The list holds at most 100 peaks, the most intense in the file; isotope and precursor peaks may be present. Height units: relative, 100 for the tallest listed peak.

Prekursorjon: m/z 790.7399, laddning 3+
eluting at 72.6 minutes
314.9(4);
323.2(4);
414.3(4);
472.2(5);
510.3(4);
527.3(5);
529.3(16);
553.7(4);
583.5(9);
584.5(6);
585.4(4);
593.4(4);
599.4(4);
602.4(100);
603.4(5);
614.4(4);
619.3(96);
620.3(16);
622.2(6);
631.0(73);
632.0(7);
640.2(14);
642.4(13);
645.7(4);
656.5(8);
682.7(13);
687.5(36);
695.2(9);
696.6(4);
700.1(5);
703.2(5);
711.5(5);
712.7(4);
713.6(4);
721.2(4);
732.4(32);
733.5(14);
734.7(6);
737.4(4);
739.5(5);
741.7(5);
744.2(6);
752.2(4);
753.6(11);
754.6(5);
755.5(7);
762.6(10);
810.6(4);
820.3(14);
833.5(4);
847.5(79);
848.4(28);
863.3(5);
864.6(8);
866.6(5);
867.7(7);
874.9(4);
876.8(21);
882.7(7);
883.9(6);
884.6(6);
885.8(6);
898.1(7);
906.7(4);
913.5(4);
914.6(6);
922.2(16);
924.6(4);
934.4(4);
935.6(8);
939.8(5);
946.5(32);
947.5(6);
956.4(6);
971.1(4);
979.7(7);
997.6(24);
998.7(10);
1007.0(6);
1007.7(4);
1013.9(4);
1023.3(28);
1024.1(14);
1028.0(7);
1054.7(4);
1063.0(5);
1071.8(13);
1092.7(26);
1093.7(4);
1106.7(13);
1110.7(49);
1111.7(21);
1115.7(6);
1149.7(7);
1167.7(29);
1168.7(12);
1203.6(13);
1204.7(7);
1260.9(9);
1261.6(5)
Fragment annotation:
510.3  b5-H2O+
602.4  y10++
619.3  y5+
620.3  y5+ isotope
631.0  y11++
656.5  b6+
687.5  y12++
732.4  y6+
733.5  y6+ isotope
753.6  b14-H2O++ or b7-H2O+
762.6  b14++
820.3  b15++
847.5  y7+
848.4  y7+ isotope
876.8  b16++
884.6  b8+
922.2  y16++
946.5  y8+
947.5  y8+ isotope
997.6  b9+
998.7  b9+ isotope
1071.8  y19++
1106.7  y9+
1110.7  b10+
1111.7  b10+ isotope
1149.7  b11-H2O+
1167.7  b11+
1168.7  b11+ isotope
1203.6  y10+
1204.7  y10+ isotope
Top hit: EVEGLKDLLLGPC(cam)VDLPMT(fo)SR, probability 0.45; else EVEGLKDLLLGPC(cam)VDLPMTS(fo)R, probability 0.40; else something else, probability 0.15
Too few site-determining ions to place the modification firmly.
Source protein: Rho guanine nucleotide exchange factor 2 (Arhgef2, Q60875)
Residues: 662-682
Taxon: Mus musculus
Precursor neutral mass: 2369.198 Da

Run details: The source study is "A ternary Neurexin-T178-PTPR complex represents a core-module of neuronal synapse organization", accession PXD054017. Organisms in this study: Mus musculus and Rattus norvegicus. Experimental condition: material: brain membrane fraction; genotype: NRX3 knockout; treatment: affinity purification with anti-NRX3; method: Orbitrap Elite, CID top10. Proteolysis was carried out with trypsin. Frag. method: CID. Fragments were measured at unit resolution, so match them within 0.5 m/z.